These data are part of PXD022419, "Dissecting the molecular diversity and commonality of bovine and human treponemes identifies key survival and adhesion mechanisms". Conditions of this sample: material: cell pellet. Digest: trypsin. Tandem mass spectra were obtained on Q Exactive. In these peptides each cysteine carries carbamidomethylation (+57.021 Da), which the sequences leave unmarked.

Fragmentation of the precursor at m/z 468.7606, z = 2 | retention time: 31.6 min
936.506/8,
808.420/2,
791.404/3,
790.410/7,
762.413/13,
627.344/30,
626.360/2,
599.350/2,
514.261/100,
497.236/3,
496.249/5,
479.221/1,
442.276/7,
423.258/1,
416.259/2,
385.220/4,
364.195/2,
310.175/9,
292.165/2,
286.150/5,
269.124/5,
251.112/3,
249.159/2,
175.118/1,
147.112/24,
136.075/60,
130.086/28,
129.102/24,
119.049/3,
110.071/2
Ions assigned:
147.11 y1+
310.18 y2+
423.26 y3+
286.15 b2+
514.26 b4+
627.34 b5+
790.41 b6+
129.10 y1-H2O+
130.09 y1-NH3+
292.17 y2-H2O+
269.12 b2-NH3+
496.25 b4-H2O+
497.24 b4-NH3+
599.35 a5+
762.41 a6+
936.51 precursor+
385.22 internal RLD
136.08 immonium Y
Hits: {"ERLDIYK": 0.95}
Mods: none
Theoretical neutral mass: 935.5076 Da
Precursor mass error: -1.0 ppm
Bond coverage: 4 of 6
Precursor neutral mass: 935.507 Da
Residues the ladder does not order: E1-R2, L3-D4